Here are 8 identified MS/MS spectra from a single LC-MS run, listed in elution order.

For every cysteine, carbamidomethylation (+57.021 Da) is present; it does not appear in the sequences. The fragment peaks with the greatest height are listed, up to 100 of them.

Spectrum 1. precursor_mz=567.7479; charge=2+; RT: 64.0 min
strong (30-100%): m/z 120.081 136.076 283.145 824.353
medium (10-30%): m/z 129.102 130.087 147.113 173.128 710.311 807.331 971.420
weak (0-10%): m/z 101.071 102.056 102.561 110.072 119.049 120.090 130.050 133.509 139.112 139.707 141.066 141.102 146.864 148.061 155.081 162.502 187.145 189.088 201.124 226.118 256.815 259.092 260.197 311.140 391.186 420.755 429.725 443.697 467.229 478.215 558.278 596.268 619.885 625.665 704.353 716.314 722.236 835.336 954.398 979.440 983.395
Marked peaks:
| m/z | ion |
|---|---|
| 102.056 | immonium E |
| 120.081 | immonium F |
| 130.050 | y1-H2O+ |
| 136.076 | immonium Y |
| 148.061 | y1+ |
| 283.145 | a2+ |
| 311.140 | b2+ |
| 467.229 | y3+ |
| 596.268 | y4+ |
| 710.311 | y5+ |
| 954.398 | y7-NH3+ |
| 971.420 | y7+ |
Call: YFNNERYE
P(correct): 99%

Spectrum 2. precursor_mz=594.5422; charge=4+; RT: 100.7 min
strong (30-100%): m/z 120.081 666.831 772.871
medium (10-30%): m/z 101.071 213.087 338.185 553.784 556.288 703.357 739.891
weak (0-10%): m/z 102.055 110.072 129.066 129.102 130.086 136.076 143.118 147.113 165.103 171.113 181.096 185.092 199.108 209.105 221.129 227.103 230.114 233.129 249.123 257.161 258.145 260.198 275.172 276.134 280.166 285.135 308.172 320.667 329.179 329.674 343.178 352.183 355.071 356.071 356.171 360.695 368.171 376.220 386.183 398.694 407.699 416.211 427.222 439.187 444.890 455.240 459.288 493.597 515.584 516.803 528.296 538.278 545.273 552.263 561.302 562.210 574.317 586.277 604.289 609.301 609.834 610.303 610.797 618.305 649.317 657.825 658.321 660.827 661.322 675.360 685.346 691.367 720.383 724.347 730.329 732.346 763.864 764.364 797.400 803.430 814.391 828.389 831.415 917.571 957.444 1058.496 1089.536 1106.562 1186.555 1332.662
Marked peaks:
| m/z | ion |
|---|---|
| 101.071 | immonium Q |
| 102.055 | immonium E |
| 110.072 | immonium H |
| 120.081 | immonium F |
| 129.102 | y1-H2O+ |
| 130.086 | y1-NH3+ |
| 136.076 | immonium Y |
| 143.118 | a2+ |
| 147.113 | y1+ |
| 171.113 | b2+ |
| 185.092 | internal-PD-CO |
| 199.108 | internal-PE-CO |
| 209.105 | internal-AH |
| 213.087 | internal-PD |
| 221.129 | internal-FT-CO |
| 227.103 | internal-PE |
| 230.114 | internal-QT |
| 249.123 | internal-FT |
| 257.161 | y2-H2O+ |
| 258.145 | y2-NH3+ |
| 275.172 | y2+ |
| 276.134 | internal-FQ |
| 285.135 | internal-HF |
| 308.172 | b3+ |
| 343.178 | b6-H2O++ |
| 352.183 | b6++ |
| 356.171 | internal-AHF |
| 368.171 | internal-HFT-H2O |
| 376.220 | y3+ |
| 386.183 | internal-HFT |
| 407.699 | b7-NH3++ |
| 416.211 | b7++ |
| 444.890 | y11+++ |
| 455.240 | b4+ |
| 515.584 | y13+++ |
| 528.296 | a5+ |
| 538.278 | b5-H2O+ |
| 545.273 | y9-NH3++ |
| 553.784 | y9++ |
| 556.288 | b5+ |
| 561.302 | y5+ |
| 609.301 | y10-H2O++ |
| 618.305 | y10++ |
| 657.825 | y11-H2O++ |
| 658.321 | y11-NH3++ |
| 666.831 | y11++ |
| 675.360 | a6+ |
| 685.346 | b6-H2O+ |
| 703.357 | b6+ |
| 724.347 | y12++ |
| 763.864 | y13-H2O++ |
| 764.364 | y13-NH3++ |
| 772.871 | y13++ |
| 814.391 | b7-NH3+ |
| 828.389 | y14-NH3++ |
| 831.415 | b7+ |
| 1089.536 | y9-NH3+ |
| 1106.562 | y9+ |
| 1332.662 | y11+ |
Call: VAHFTFQPDPEPREYGQTQK
P(correct): 99%

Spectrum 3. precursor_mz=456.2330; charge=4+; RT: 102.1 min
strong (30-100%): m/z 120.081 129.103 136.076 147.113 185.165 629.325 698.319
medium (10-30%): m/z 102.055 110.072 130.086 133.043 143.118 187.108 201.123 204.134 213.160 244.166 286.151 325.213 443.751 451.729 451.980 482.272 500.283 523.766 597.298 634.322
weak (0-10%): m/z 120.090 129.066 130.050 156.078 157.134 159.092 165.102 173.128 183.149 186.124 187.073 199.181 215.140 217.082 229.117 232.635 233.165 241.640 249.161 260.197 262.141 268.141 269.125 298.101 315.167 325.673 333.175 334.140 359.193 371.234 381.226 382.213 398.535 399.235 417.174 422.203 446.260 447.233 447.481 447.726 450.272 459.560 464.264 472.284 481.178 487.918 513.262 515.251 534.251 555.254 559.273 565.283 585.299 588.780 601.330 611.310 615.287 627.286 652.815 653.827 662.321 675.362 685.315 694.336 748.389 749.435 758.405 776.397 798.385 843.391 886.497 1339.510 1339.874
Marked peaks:
| m/z | ion |
|---|---|
| 102.055 | a1+ |
| 110.072 | immonium H |
| 120.081 | immonium F |
| 129.103 | y1-H2O+ |
| 130.086 | y1-NH3+ |
| 133.043 | immonium C(cam) |
| 147.113 | y1+ |
| 186.124 | y2-H2O+ |
| 187.073 | internal-EG |
| 187.108 | y2-NH3+ |
| 204.134 | y2+ |
| 215.140 | internal-IT |
| 241.640 | b4-H2O++ |
| 268.141 | b2-H2O+ |
| 269.125 | b2-NH3+ |
| 286.151 | b2+ |
| 315.167 | b5++ |
| 333.175 | y3+ |
| 381.226 | b3-H2O+ |
| 382.213 | b3-NH3+ |
| 398.535 | y9+++ |
| 399.235 | b3+ |
| 443.751 | y7++ |
| 446.260 | y4+ |
| 451.729 | p-H2O++++ |
| 451.980 | p-NH3++++ |
| 459.560 | b10+++ |
| 472.284 | a4+ |
| 482.272 | b4-H2O+ |
| 500.283 | b4+ |
| 515.251 | y8-NH3++ |
| 523.766 | y8++ |
| 559.273 | b13+++ |
| 588.780 | y9-NH3++ |
| 597.298 | y9++ |
| 601.330 | a5+ |
| 611.310 | b5-H2O+ |
| 615.287 | b9++ |
| 629.325 | b5+ |
| 652.815 | y10-H2O++ |
| 749.435 | y6+ |
| 776.397 | b6+ |
| 886.497 | y7+ |
Call: ERITEFCHRFLEGK
P(correct): 99%

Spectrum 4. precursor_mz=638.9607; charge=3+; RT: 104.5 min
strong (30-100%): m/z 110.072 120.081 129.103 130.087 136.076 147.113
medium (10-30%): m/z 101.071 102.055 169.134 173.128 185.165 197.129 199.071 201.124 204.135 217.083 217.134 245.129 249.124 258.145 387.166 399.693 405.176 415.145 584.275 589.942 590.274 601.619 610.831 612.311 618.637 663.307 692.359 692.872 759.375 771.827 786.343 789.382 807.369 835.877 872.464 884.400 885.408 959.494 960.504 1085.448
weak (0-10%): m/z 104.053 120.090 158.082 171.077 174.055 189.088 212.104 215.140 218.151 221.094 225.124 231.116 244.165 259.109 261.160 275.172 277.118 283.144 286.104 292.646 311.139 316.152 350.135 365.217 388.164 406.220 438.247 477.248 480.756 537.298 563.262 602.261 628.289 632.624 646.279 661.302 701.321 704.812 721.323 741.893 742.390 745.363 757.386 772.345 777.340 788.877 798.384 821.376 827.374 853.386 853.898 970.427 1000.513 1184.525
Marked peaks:
| m/z | ion |
|---|---|
| 101.071 | immonium Q |
| 102.055 | immonium E |
| 104.053 | immonium M |
| 110.072 | immonium H |
| 120.081 | immonium F |
| 129.103 | y1-H2O+ |
| 130.087 | y1-NH3+ |
| 136.076 | immonium Y |
| 147.113 | y1+ |
| 217.134 | a2+ |
| 245.129 | b2+ |
| 258.145 | y2-NH3+ |
| 275.172 | y2+ |
| 388.164 | internal-YSH |
| 477.248 | y4+ |
| 589.942 | y15+++ |
| 590.274 | y15+++ isotope |
| 661.302 | y11++ |
| 704.812 | y12++ |
| 777.340 | y13-H2O++ |
| 786.343 | y13++ |
| 807.369 | y7+ |
| 827.374 | y14-NH3++ |
| 835.877 | y14++ |
| 884.400 | y15++ |
| 970.427 | y8+ |
| 1085.448 | y9+ |
| 1184.525 | y10+ |
Call: FPVYSHVDYSNEAMQK
P(correct): 99%

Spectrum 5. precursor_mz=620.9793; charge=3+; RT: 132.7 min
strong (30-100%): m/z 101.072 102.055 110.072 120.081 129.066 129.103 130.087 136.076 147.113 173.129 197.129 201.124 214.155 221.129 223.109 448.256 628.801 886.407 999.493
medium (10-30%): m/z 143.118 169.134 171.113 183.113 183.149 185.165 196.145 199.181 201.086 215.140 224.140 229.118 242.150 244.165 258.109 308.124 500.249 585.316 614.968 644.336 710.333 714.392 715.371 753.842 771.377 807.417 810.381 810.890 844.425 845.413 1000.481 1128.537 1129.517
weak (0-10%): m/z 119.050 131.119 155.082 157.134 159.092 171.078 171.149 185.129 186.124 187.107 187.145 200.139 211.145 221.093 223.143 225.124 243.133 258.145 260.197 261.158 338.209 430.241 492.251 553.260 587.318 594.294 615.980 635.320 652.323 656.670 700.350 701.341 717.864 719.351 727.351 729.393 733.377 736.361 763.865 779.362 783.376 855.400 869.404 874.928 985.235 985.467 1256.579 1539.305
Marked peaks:
| m/z | ion |
|---|---|
| 101.072 | a1+ |
| 102.055 | immonium E |
| 110.072 | immonium H |
| 120.081 | immonium F |
| 129.066 | internal-GA |
| 129.103 | y1-H2O+ |
| 130.087 | y1-NH3+ |
| 136.076 | immonium Y |
| 147.113 | y1+ |
| 155.082 | internal-PG |
| 173.129 | internal-LS-CO |
| 183.113 | internal-LS-H2O |
| 201.086 | internal-AE |
| 201.124 | internal-LS |
| 214.155 | a2+ |
| 215.140 | internal-EL-CO |
| 221.093 | internal-YG |
| 224.140 | b2-H2O+ |
| 225.124 | b2-NH3+ |
| 229.118 | internal-LD |
| 242.150 | b2+ |
| 243.133 | internal-EL |
| 258.109 | internal-GAE |
| 308.124 | internal-SYG |
| 338.209 | b3-NH3+ |
| 448.256 | y4+ |
| 500.249 | y9++ |
| 585.316 | y5+ |
| 587.318 | b5-H2O+ |
| 614.968 | p-H2O+++ |
| 628.801 | y12++ |
| 644.336 | b6-H2O+ |
| 700.350 | y6+ |
| 710.333 | y13++ |
| 715.371 | b7-H2O+ |
| 753.842 | y14++ |
| 771.377 | y7+ |
| 844.425 | b8-H2O+ |
| 845.413 | b8-NH3+ |
| 886.407 | y8+ |
| 999.493 | y9+ |
| 1128.537 | y10+ |
Call: QILSYGAELDADHPGFK
P(correct): 99%

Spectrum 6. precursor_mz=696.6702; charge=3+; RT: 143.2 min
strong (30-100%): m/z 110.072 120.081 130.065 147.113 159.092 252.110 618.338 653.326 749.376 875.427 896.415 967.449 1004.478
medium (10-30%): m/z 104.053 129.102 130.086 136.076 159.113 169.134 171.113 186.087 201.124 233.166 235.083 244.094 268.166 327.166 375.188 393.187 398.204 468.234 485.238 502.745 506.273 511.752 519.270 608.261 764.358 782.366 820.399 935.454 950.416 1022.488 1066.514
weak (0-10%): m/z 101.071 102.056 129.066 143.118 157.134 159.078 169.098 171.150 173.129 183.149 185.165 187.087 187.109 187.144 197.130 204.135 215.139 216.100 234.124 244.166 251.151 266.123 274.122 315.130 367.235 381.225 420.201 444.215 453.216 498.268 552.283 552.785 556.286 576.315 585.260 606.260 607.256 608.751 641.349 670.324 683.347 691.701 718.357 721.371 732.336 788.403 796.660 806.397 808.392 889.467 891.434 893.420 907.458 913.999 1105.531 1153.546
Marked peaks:
| m/z | ion |
|---|---|
| 102.056 | immonium E |
| 104.053 | immonium M |
| 110.072 | immonium H |
| 143.118 | internal-AV-CO |
| 159.078 | internal-AS |
| 159.092 | immonium W |
| 159.113 | internal-SV-CO |
| 169.098 | internal-PA |
| 171.113 | internal-AV |
| 186.087 | internal-AN |
| 187.109 | internal-SV |
| 216.100 | internal-NE-CO |
| 235.083 | b2-NH3+ |
| 244.094 | internal-NE |
| 251.151 | internal-HL |
| 252.110 | b2+ |
| 268.166 | internal-PAV |
| 315.130 | internal-ANE |
| 327.166 | y6++ |
| 367.235 | internal-PAVV |
| 375.188 | b7++ |
| 393.187 | internal-PASH |
| 398.204 | y3+ |
| 420.201 | b4+ |
| 468.234 | b8++ |
| 485.238 | y4+ |
| 502.745 | b9-H2O++ |
| 506.273 | internal-PASHL |
| 511.752 | b9++ |
| 519.270 | b5+ |
| 552.283 | b10-H2O++ |
| 552.785 | b10-H2O++ isotope |
| 618.338 | b6+ |
| 653.326 | y6+ |
| 670.324 | y12++ |
| 718.357 | b13++ |
| 749.376 | b7+ |
| 764.358 | y7-H2O+ |
| 782.366 | y7+ |
| 896.415 | y8+ |
| 907.458 | a8+ |
| 935.454 | b8+ |
| 950.416 | y9-NH3+ |
| 967.449 | y9+ |
| 1004.478 | b9-H2O+ |
| 1022.488 | b9+ |
| 1066.514 | y10+ |
| 1153.546 | y11+ |
Call: NHPAVVMWSVANEPASHLE
P(correct): 99%

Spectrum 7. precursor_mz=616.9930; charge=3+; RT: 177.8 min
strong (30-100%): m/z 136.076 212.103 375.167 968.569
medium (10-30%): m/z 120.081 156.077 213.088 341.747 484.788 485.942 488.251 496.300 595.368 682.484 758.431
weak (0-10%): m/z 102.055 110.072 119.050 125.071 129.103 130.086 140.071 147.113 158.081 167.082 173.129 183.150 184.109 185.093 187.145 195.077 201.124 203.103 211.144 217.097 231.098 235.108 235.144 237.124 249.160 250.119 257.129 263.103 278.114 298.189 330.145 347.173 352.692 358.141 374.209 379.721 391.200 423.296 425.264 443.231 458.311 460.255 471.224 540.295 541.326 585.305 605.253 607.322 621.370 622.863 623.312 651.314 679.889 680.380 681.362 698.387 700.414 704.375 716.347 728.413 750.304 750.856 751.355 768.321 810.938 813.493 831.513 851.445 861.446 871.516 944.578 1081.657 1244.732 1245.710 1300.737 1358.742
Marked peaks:
| m/z | ion |
|---|---|
| 102.055 | a1+ |
| 110.072 | immonium H |
| 136.076 | immonium Y |
| 156.077 | y1+ |
| 183.150 | internal-LP-CO |
| 184.109 | internal-PN-CO |
| 203.103 | a2+ |
| 211.144 | internal-LP |
| 212.103 | internal-PN |
| 213.088 | b2-H2O+ |
| 231.098 | b2+ |
| 250.119 | internal-NY-CO |
| 278.114 | internal-NY |
| 298.189 | y5++ |
| 374.209 | internal-YLP |
| 375.167 | internal-YPN |
| 379.721 | y6++ |
| 391.200 | internal-NYL |
| 425.264 | y3+ |
| 484.788 | y8++ |
| 485.942 | y12+++ |
| 488.251 | internal-PNYL |
| 496.300 | y4+ |
| 540.295 | y13+++ |
| 541.326 | y9++ |
| 585.305 | internal-PNYLP |
| 595.368 | y5+ |
| 605.253 | b5+ |
| 622.863 | y10++ |
| 679.889 | y11++ |
| 698.387 | internal-PNYLPL |
| 700.414 | internal-PLYVAR |
| 728.413 | y12++ |
| 750.304 | b6-H2O+ |
| 758.431 | y6+ |
| 768.321 | b6+ |
| 871.516 | y7+ |
| 968.569 | y8+ |
| 1081.657 | y9+ |
| 1244.732 | y10+ |
Call: ETYPNYLPLYVARLH
P(correct): 99%

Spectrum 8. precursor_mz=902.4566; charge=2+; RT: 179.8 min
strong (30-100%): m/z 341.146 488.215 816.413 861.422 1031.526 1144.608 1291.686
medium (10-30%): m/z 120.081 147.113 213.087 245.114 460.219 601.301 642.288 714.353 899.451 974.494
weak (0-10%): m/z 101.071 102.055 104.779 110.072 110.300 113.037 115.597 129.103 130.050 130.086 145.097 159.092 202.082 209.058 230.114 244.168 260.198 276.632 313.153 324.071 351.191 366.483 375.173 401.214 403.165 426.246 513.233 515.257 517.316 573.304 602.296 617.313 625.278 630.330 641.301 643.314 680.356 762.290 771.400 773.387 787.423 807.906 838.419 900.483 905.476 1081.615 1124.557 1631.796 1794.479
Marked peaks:
| m/z | ion |
|---|---|
| 101.071 | immonium Q |
| 102.055 | immonium E |
| 120.081 | immonium F |
| 130.050 | y1-H2O+ |
| 145.097 | a2+ |
| 213.087 | internal-PD |
| 245.114 | y2+ |
| 341.146 | internal-PDQ |
| 401.214 | y3+ |
| 488.215 | internal-PDQF |
| 513.233 | b5+ |
| 515.257 | y4+ |
| 601.301 | internal-PDQFI |
| 642.288 | b6-H2O+ |
| 643.314 | y5+ |
| 714.353 | y6+ |
| 771.400 | b14-H2O++ |
| 773.387 | b7+ |
| 807.906 | y14-NH3++ |
| 816.413 | y14++ |
| 861.422 | y7+ |
| 974.494 | y8+ |
| 1031.526 | y9+ |
| 1144.608 | y10+ |
| 1291.686 | y11+ |
| 1631.796 | y14+ |
Call: TAPDQFIGIFAQNRPE
P(correct): 99%

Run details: Sample: Homo sapiens. Conditions of this sample: method: Q Exactive, LC-MS/MS. Fragmentation mode: HCD.